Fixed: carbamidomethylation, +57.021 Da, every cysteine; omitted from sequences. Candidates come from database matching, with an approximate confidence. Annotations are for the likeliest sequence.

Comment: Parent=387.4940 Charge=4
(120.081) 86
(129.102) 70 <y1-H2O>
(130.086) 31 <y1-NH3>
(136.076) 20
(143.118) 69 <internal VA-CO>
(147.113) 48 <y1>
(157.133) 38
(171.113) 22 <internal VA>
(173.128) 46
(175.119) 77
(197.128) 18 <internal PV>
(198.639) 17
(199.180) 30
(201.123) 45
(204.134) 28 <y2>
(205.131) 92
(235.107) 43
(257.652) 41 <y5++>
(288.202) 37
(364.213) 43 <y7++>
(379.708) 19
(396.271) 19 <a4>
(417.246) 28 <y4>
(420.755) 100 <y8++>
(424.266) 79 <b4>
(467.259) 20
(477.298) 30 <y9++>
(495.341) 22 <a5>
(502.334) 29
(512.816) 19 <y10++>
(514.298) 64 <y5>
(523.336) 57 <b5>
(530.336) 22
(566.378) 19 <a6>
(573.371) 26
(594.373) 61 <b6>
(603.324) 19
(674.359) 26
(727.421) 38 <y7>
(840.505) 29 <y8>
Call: ARPVVAIIGRPNVGK (firm)
Molecular formula: C69H123N23O17
Explained intensity: 57%
Backbone bonds with an ion: 9 of 14
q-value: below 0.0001

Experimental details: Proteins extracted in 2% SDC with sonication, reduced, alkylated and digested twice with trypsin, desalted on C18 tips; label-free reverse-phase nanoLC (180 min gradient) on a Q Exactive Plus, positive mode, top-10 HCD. Recorded for this sample: organism: Synechococcus; treatment: cyanophage infection. Peptides were produced with trypsin as the protease. Ions fragmented via HCD.